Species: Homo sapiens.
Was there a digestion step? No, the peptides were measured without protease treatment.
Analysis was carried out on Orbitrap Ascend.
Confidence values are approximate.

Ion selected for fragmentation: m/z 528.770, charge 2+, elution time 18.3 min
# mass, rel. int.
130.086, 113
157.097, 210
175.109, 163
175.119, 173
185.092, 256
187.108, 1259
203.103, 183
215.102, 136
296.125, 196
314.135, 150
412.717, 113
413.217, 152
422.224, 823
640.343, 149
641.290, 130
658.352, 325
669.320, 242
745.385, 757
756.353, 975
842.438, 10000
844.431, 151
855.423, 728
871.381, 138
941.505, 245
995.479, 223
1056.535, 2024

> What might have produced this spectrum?
DVPSEPKER - almost certain

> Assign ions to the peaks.
internal PS-CO = 157.097 | y1+ = 175.119 | internal PS = 185.092 | a2+ = 187.108 | b2+ = 215.102 | internal PSE-H2O = 296.125 | internal PSE = 314.135 | y7-H2O++ = 412.717 | y5-H2O+ = 640.343 | y5+ = 658.352 | y6+ = 745.385 | y7+ = 842.438 | y8+ = 941.505 | p+ = 1056.535